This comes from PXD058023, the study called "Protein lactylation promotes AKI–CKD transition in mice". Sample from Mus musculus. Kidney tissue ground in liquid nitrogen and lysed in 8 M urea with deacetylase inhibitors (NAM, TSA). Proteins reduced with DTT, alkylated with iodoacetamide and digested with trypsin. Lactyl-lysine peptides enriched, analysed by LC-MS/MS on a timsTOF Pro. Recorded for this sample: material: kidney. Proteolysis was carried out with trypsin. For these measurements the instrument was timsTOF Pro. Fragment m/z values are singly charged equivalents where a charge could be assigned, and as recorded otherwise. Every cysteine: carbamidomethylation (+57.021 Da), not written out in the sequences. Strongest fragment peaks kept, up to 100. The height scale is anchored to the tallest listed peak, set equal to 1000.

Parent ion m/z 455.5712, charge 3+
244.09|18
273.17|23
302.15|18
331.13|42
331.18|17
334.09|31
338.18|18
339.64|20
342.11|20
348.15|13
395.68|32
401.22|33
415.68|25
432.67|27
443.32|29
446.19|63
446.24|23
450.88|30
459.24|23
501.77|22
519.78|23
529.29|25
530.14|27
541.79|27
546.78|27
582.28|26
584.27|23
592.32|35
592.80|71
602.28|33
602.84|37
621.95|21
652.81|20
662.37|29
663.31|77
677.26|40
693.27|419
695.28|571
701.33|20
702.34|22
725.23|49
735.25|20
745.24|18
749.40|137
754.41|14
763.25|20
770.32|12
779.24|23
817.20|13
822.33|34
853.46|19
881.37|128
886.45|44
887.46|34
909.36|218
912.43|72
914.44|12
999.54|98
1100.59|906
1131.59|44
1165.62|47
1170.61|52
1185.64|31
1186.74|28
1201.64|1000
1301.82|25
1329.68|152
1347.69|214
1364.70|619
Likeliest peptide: YTTLHSK(hib)CIR 0.90
PTMs: hydroxyisobutyrylation on K7; Formula: C59H97N17O18S; Monoisotopic mass: 1363.6918 Da; Matched intensity: 49%; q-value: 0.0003; Protein match: Microtubule-actin cross-linking factor 1, isoforms 1/2/3/4 (Macf1, Q9QXZ0); Organism: Mus musculus; Precursor neutral mass: 1363.692 Da; Residues whose order the peaks leave open: C8-R10
Identified fragments: 1201.64 (y9), 1100.59 (y8), 1364.70 (p), 749.40 (y5), 999.54 (y7), 592.80 (y9-NH3^2+), 886.45 (y6), 592.32 (y9-H2O^2+), 662.37 (y4), 541.79 (y8-H2O^2+), 459.24 (b7^2+), 338.18 (int LHS), 348.15 (b3-H2O)